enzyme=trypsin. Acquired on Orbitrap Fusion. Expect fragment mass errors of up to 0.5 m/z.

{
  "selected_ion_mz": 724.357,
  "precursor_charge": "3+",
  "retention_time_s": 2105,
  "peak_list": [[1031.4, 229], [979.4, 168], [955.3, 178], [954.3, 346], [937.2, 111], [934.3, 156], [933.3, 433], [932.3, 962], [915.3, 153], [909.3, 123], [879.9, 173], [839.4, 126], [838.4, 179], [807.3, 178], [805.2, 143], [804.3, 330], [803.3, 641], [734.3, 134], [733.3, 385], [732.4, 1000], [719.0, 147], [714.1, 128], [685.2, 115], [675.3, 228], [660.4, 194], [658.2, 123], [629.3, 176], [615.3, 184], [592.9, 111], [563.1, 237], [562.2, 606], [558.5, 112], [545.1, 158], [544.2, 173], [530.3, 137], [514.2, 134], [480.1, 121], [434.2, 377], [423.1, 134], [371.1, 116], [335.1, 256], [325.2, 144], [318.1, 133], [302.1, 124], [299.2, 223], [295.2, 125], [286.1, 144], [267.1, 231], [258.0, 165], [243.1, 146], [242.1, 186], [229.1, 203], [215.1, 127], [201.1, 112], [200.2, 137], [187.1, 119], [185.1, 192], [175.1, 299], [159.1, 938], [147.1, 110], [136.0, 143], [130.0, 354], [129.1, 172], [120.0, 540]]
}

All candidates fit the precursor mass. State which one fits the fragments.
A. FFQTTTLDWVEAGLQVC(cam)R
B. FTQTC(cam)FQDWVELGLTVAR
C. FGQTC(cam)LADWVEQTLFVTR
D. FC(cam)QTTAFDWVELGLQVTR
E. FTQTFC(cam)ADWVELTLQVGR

Option: A; peptide: FFQTTTLDWVEAGLQVC(cam)R. Totals of matched b and y ions: 13 for A, 1 for B, 4 for C, 5 for D and 3 for E.

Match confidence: 99%
Marked peaks: 732.4 [y6], 932.3 [y8], 159.1 [Imm-W], 803.3 [y7], 562.2 [y4], 120.0 [Imm-F], 933.3 [y8 isotope], 733.3 [y6 isotope], 434.2 [y3], 954.3 [b8], 804.3 [y7 isotope], 175.1 [y1], 335.1 [y2], 563.1 [y4 isotope], 267.1 [a2], 1031.4 [y9], 675.3 [y5], 955.3 [b8 isotope], 544.2 [y4-H2O], 423.1 [b3], 318.1 [y2-NH3], 295.2 [b2]